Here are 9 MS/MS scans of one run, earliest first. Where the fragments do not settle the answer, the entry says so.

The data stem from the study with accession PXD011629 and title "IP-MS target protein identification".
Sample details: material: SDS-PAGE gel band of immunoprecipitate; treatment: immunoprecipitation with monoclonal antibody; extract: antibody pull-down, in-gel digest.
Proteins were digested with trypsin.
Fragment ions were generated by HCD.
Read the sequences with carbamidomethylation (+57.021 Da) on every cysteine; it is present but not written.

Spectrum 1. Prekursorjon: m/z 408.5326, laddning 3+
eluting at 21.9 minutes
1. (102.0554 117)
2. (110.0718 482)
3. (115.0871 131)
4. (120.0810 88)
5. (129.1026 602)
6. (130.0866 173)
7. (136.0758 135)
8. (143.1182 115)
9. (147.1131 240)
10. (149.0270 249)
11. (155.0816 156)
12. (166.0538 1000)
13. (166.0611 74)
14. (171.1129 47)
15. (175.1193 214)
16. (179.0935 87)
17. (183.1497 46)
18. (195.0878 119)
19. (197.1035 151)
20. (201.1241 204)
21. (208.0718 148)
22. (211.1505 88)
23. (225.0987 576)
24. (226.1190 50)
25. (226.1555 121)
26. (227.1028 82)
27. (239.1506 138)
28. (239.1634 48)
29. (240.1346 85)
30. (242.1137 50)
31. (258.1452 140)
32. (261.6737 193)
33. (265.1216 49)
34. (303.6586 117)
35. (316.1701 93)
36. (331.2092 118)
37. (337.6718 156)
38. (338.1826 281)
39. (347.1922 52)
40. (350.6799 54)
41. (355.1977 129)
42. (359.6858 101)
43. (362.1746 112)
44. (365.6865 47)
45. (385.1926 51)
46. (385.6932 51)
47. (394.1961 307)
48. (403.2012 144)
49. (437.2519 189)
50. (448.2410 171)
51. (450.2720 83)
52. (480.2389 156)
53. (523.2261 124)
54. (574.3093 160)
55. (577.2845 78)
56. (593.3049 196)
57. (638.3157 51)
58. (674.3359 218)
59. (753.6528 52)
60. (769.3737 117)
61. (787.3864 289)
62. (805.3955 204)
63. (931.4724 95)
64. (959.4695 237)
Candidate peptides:
* SHLVHGSSPGVM(+15.99), 0.99
Peaks accounted for:
y1	166.0538
y2	265.1216
b2	225.0987
b3	338.1826
b4	437.2519
b5	574.3093
b6^2	316.1701
b7^2	359.6858
b8	805.3955
b8^2	403.2012
b10	959.4695
b10^2	480.2389
y1-CH4SO	102.0554
y2-CH4SO	201.1241
y3-CH4SO	258.1452
y4-CH4SO	355.1977
b7-H2O^2	350.6799
b8-H2O	787.3864
b8-H2O^2	394.1961
a2	197.1035
a10	931.4724
int PG	155.0816
int HG	195.0878
int SPG	242.1137
imm(H)	110.0718

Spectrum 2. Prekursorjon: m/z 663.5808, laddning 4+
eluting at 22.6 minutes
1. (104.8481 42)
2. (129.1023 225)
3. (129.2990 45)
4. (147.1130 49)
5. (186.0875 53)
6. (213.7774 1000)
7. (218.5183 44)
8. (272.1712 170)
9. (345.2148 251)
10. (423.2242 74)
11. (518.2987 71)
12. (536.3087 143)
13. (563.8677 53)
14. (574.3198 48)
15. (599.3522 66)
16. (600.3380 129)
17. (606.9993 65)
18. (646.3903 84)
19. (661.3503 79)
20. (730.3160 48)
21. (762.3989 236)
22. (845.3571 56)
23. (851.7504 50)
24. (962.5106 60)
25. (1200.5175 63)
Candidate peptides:
* VGQADDSTKPTN(+0.98)KASSTSLTSTQPTK, 0.45
* VGQ(+0.98)ADDSTKPTNKASSTSLTSTQPTK, 0.10
* another sequence or form, 0.45
Peaks accounted for (top candidate):
y1	147.1130
y3	345.2148
y5	574.3198
y6	661.3503
y7	762.3989
y9	962.5106
a2	129.1023

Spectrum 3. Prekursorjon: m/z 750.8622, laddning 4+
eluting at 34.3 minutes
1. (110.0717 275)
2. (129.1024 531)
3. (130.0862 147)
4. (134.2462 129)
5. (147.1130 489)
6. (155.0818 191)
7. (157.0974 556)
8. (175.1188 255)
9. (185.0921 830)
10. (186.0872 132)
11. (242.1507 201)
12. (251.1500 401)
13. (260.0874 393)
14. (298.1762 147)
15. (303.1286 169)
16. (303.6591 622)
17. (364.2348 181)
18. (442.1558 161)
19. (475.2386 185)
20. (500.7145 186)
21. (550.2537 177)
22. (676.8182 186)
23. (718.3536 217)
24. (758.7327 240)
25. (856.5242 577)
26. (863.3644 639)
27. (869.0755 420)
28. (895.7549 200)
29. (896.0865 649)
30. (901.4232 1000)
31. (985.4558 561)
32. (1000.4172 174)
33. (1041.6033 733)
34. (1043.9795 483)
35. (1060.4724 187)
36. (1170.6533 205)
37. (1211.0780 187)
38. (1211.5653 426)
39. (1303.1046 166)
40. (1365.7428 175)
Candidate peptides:
* SPIPGQGYLGTERPSSVSSVHSEGDYHR isolated at M+1, 0.90
Peaks accounted for:
y1	175.1188
y3	475.2386
y7	863.3644
y8	1000.4172
y8^2	500.7145
y9^2	550.2537
y19^2	1043.9795
y24^2	1303.1046
y24^3	869.0755
y25^3	901.4232
b2	185.0921
b3	298.1762
a2	157.0974
imm(H)	110.0717

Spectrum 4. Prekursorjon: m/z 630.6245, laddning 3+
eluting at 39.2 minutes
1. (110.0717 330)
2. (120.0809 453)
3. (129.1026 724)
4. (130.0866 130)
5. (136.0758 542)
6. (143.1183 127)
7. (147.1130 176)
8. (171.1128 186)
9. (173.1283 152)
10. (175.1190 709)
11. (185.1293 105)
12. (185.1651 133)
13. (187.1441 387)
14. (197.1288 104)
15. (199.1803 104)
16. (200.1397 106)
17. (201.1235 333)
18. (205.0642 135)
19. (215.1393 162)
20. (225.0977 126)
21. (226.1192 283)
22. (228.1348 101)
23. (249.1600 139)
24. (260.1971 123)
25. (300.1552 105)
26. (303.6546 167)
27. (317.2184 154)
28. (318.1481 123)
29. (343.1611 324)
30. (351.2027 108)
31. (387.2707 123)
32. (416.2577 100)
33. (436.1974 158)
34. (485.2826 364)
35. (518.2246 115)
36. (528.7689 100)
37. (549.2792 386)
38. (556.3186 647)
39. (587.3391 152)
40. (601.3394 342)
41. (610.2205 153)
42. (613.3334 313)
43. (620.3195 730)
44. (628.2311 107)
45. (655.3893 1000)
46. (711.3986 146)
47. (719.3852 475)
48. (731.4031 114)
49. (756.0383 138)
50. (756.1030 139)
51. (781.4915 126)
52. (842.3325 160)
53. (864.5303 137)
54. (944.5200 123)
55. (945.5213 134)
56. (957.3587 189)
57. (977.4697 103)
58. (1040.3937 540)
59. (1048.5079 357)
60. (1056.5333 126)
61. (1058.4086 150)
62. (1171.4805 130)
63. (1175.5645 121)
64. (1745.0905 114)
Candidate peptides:
* HSN(+0.98)SNSVDDTIVALNM(+15.99)R, 0.50
* HSNSN(+0.98)SVDDTIVALNM(+15.99)R, 0.45
Peaks accounted for (top candidate):
y1	175.1190
y3	436.1974
y4	549.2792
y5	620.3195
y6	719.3852
b2	225.0977
b6	628.2311
b8	842.3325
b9	957.3587
b10	1058.4086
b11	1171.4805
y4-CH4SO	485.2826
y5-CH4SO	556.3186
y6-CH4SO	655.3893
b6-H2O	610.2205
b10-H2O	1040.3937
imm(H)	110.0717

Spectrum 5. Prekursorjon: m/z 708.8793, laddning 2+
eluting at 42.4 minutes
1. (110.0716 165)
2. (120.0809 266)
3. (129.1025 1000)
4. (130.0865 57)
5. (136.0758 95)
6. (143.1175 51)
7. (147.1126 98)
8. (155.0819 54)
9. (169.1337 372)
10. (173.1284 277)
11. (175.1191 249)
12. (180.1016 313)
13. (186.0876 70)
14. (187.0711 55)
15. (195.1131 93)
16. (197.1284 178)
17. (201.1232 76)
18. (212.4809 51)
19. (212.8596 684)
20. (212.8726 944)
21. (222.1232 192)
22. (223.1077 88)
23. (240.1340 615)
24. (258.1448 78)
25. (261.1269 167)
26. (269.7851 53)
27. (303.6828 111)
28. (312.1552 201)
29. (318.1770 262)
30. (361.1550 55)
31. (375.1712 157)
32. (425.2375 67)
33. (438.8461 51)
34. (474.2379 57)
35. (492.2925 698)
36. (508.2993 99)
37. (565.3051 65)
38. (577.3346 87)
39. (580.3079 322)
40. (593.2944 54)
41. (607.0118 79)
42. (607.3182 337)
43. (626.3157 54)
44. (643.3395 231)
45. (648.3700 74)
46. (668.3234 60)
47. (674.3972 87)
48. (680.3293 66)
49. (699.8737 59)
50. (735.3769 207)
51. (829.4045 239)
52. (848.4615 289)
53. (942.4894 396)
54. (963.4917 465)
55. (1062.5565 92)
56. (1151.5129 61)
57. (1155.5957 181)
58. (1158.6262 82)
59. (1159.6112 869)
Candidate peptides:
* EKPVDLQN(+0.98)FGLR, 0.99
Peaks accounted for:
y1	175.1191
y4	492.2925
y5	607.3182
y6	735.3769
y7	848.4615
y8	963.4917
y9	1062.5565
y10	1159.6112
y10^2	580.3079
b2	258.1448
b2-H2O	240.1340
parent-H2O^2	699.8737
int PVD	312.1552
int PVDL	425.2375
int PVDLQN(+0.98)	668.3234
imm(F)	120.0809

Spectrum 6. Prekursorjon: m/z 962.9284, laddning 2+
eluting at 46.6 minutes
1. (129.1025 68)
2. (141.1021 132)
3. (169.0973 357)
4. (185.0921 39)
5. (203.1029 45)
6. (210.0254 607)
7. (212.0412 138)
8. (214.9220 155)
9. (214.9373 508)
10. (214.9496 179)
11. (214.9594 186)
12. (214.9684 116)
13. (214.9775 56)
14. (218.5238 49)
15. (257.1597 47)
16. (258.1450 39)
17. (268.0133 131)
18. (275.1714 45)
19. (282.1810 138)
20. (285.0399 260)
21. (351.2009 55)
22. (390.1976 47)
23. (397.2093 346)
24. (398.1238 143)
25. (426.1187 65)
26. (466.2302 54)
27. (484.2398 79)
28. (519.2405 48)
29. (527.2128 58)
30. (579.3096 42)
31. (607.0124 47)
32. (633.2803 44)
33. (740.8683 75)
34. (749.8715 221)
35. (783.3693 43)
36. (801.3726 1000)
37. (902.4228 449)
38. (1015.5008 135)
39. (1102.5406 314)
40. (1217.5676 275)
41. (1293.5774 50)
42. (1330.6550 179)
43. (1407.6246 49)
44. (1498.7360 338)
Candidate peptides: none found

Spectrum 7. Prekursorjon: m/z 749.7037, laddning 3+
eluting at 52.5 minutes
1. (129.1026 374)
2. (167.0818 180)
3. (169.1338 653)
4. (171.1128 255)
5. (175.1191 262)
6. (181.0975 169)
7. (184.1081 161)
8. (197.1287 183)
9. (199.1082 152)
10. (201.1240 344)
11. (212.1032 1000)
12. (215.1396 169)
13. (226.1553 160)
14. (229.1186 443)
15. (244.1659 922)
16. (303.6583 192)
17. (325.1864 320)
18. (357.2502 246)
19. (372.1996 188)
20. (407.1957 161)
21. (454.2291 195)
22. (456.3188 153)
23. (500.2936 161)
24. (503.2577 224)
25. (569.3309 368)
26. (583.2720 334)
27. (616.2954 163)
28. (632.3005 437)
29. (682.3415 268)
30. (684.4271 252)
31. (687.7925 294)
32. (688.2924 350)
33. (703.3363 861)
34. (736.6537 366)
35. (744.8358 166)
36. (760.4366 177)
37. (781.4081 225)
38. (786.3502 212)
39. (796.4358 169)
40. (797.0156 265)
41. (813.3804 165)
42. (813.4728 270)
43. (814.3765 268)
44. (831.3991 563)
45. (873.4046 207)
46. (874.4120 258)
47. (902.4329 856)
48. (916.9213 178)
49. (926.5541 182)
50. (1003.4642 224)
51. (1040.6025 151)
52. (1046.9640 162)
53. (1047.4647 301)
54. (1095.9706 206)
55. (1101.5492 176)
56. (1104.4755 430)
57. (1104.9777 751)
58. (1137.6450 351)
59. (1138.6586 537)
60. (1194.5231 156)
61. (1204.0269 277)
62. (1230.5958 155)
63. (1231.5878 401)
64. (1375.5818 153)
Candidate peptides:
* VEVDM(+15.99)EKIAAEIAQAEEQAR isolated at M+1, 0.90
Peaks accounted for:
y1	175.1191
y4	503.2577
y5	632.3005
y6	703.3363
y7	831.3991
y8	902.4329
b2	229.1186
b11	1231.5878
b11^2	616.2954
y7-H2O	813.3804
y7-NH3	814.3765
y7-H2O^2	407.1957
a2	201.1240

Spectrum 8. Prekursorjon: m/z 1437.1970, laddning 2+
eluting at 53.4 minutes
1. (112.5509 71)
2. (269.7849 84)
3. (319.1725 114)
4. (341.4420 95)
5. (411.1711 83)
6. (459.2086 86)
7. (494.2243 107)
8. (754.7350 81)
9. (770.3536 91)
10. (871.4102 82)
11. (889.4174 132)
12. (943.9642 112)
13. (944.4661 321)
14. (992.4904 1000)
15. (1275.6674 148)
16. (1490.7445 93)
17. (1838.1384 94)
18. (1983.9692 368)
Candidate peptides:
* TEVEDTLTPPPSDAGSPFQSSPLSLGSR isolated at M+1, 0.60
* another sequence or form, 0.40
Peaks accounted for:
y3	319.1725
y12	1275.6674
y15	1490.7445
y19^2	943.9642
y20	1983.9692
y20^2	992.4904
b4	459.2086
b8	889.4174
b7-H2O	770.3536
b8-H2O	871.4102
int PPPSD	494.2243
y19^2+i	944.4661

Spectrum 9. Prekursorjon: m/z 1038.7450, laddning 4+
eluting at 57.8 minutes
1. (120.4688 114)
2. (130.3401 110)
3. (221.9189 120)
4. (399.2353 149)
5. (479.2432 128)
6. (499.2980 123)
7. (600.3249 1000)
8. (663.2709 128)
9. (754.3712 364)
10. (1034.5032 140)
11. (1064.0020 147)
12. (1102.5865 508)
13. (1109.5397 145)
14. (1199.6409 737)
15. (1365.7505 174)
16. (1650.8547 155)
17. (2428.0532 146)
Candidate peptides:
* EPPN(+0.98)GNAFPPFHPGTM(+15.99)LDRDVGPTPMYPPTYLEPGIGR, 0.50
* EPPNGN(+0.98)AFPPFHPGTM(+15.99)LDRDVGPTPMYPPTYLEPGIGR, 0.05
* another sequence or form, 0.45
Peaks accounted for (top candidate):
y5	499.2980
y10	1102.5865
y11	1199.6409
y11^2	600.3249
b7-H2O	663.2709
parent-NH3^4	1034.5032
int PPFH	479.2432